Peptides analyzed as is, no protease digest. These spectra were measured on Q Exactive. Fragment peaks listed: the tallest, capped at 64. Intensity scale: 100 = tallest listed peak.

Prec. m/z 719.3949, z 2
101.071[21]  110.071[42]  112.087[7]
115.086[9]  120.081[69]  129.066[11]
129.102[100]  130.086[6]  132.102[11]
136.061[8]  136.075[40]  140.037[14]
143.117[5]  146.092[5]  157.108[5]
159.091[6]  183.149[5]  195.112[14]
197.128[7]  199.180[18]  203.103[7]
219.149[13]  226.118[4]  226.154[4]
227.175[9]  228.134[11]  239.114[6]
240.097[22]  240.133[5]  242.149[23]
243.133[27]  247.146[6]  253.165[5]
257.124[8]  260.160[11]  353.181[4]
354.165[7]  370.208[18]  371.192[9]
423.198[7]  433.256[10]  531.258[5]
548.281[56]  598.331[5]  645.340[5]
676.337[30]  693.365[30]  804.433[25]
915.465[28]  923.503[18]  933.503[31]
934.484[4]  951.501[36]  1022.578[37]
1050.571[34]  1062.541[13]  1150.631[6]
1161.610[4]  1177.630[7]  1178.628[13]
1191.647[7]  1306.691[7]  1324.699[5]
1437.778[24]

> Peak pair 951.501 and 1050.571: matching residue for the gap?
A difference of 99.070 is observed; it matches valine (V), residue mass 99.068.

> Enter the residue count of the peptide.
Residue count: 11.

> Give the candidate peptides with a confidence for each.
- RYIDQKFVQQL, very high

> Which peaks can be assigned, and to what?
imm. Q	101.071
imm. R-NH3	112.087
imm. F	120.081
y1	132.102
imm. Y	136.075
int FV-CO	219.149
int VQ	228.134
y2-H2O	242.149
y2-NH3	243.133
int FV	247.146
int QQ	257.124
y2	260.160
y3-H2O	370.208
y3-NH3	371.192
b3	433.256
b4-NH3	531.258
b4	548.281
b10-NH3²⁺	645.340
b5	676.337
b6	804.433
a7	923.503
b7	951.501
a8	1022.578
b8	1050.571
a9	1150.631
b9-NH3	1161.610
b9	1178.628
b10	1306.691
precursor	1437.778